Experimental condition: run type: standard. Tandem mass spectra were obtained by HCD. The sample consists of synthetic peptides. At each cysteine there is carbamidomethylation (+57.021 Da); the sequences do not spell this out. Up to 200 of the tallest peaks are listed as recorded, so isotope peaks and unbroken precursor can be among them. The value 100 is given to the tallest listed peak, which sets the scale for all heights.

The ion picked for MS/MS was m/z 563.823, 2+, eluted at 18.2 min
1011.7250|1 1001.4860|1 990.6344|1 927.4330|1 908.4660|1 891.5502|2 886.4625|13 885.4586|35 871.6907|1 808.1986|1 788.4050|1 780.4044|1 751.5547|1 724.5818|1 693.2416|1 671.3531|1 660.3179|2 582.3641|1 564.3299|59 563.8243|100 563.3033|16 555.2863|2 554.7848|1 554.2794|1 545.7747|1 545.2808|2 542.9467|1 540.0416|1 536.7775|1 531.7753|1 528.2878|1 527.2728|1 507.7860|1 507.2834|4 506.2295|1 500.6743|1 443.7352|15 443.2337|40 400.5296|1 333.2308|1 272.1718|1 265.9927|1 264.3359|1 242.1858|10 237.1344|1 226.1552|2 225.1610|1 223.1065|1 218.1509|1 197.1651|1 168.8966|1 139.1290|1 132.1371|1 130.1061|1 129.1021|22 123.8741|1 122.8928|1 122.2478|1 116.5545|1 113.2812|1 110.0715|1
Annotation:
225.16,b2-NH3
226.16,KP internal
242.19,b2
272.17,y2
443.23,y7^2
443.74,y7^2 iso1
507.28,y8^2
507.79,y8^2 iso1
527.27,y4-H2O
545.28,y4
563.82,p^2
564.33,p^2 iso1
582.36,b5
660.32,y5
788.41,y6
885.46,y7
886.46,y7 iso1
Top candidate: LKPKDLCPR (confidence 0.99)
Modifications: only the fixed ones; Elemental formula: C49H87N15O13S; Bonds covered: 6 of 8; Measured neutral mass: 1125.631 Da